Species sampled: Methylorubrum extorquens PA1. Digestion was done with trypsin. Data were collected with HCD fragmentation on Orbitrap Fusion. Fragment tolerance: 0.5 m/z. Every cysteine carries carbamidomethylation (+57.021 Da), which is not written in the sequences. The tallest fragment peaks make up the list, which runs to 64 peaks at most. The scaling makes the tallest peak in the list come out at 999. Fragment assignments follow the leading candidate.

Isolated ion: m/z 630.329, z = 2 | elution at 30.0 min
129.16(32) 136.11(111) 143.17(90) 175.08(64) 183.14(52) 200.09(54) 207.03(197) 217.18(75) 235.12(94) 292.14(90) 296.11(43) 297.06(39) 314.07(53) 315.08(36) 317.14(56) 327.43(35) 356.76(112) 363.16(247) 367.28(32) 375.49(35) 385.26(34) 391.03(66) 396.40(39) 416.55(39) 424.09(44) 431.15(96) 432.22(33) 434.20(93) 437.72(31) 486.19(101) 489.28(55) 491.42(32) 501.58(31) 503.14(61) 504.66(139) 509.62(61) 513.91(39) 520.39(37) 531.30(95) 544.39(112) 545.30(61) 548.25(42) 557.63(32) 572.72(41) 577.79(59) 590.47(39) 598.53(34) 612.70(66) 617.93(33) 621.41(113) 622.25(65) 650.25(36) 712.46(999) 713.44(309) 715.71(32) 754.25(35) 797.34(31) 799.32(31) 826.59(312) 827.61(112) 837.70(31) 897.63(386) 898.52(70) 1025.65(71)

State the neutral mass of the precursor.
In daltons, 1258.643, from (m/z − 1.00728) × 2.

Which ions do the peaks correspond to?
y(1) +R (175.08), y(3) +AA (317.14), y(4) +N (431.15), y(5) +L (544.39), y(7) +PA (712.46), y(7)++ (356.76), y(8) +N (826.59), y(9) +A (897.63), y(10) +Q (1025.65), b(2) +AY (235.12), b(3) +Q (363.16), b(4) +A (434.20), b(5) +N (548.25), b(2)-H2O (217.18), b(5)-NH3 (531.30), a(2) (207.03), a(5) (520.39), parent-H2O++ (621.41), imm. Y (136.11), y(4) M+1 (432.22), y(7) M+1 (713.44), y(8) M+1 (827.61), y(9) M+1 (898.52)

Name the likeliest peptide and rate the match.
AYQANPALNAAR (confidence 99%)

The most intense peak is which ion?
Peak m/z 712.46 -> y(7): the last 7 residues (PALNAAR), charge 1+.

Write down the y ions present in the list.
y1, y3, y4, y5, y7, y8, y9 and y10.

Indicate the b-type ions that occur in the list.
b2, b3, b4 and b5.